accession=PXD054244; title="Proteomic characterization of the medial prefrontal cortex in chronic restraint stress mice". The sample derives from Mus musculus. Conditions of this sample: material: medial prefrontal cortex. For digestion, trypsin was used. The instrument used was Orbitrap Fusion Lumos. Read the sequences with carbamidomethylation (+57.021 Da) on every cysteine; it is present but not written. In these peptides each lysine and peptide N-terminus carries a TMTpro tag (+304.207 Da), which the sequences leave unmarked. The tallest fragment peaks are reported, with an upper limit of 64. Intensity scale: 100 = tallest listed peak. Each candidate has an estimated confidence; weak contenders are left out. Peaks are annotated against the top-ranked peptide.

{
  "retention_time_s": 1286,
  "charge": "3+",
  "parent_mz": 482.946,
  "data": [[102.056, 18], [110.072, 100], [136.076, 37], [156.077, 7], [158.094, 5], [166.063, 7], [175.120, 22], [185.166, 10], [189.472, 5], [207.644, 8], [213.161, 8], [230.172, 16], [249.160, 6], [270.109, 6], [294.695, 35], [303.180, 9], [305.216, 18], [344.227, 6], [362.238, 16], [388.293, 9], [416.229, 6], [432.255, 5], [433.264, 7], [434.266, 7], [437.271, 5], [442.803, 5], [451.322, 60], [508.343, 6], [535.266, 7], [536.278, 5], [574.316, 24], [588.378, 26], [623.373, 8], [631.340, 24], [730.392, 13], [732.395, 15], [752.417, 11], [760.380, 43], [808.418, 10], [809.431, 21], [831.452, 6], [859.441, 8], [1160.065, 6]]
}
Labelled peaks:
451.322 → y1 +K
588.378 → y2 +H
294.695 → y2^2
344.227 → y3^2 +V
362.238 → b1 +G
574.316 → b3 +PD
631.340 → b4 +G
760.380 → b5 +E
859.441 → b6 +V
831.452 → a6
270.109 → int PDG
102.056 → Imm-E
110.072 → Imm-H
305.216 → whole tag
Best match: GPDGEVHK - 99%
Molecular formula: C51[13C]14H105N13[15N]4O19
Intensity explained: 58%
Bonds covered: 6 of 7
Source protein: Interferon regulatory factor 3 (Irf3, P70671)
Species: Mus musculus
Precursor neutral mass: 1445.816 Da
Order taken from the database: P2-D3